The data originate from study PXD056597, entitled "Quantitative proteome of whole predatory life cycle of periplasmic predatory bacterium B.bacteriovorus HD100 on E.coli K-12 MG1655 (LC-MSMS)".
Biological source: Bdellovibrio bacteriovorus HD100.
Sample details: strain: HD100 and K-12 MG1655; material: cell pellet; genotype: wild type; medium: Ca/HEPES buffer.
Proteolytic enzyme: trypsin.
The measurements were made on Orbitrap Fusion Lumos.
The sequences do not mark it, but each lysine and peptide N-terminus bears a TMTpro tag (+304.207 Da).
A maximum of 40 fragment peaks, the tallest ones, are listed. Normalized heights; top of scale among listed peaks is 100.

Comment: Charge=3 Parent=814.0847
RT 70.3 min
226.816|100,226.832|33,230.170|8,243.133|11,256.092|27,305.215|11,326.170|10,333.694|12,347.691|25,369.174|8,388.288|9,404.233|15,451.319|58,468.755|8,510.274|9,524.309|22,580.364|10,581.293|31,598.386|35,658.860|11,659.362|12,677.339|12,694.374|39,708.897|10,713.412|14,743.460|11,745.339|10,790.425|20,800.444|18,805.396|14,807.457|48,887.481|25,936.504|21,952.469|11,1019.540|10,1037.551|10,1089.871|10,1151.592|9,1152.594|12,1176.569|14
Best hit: M[+15.9949]EILETNIDSSSSDFK, probability 0.99
Mods: oxidation on M1
Calculated monoisotopic mass: 2439.2336 Da
Share of listed intensity explained: 48%
Backbone bonds with an ion: 12 of 15
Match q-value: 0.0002
Species: Bdellovibrio bacteriovorus
Neutral mass: 2439.232 Da
Residues whose order the peaks leave open: M1-E2, D9-S11
Fragment annotation: 451.319 y1, 598.386 y2, 713.412 y3, 800.444 y4, 887.481 y5, 1176.569 y8, 581.293 b2, 694.374 b3, 807.457 b4, 936.504 b5, 1037.551 b6, 1151.592 b7, 743.460 b4-CH4SO, 1019.540 b6-H2O, 243.133 EI internal, 305.215 cleaved tag, 1152.594 b7 iso1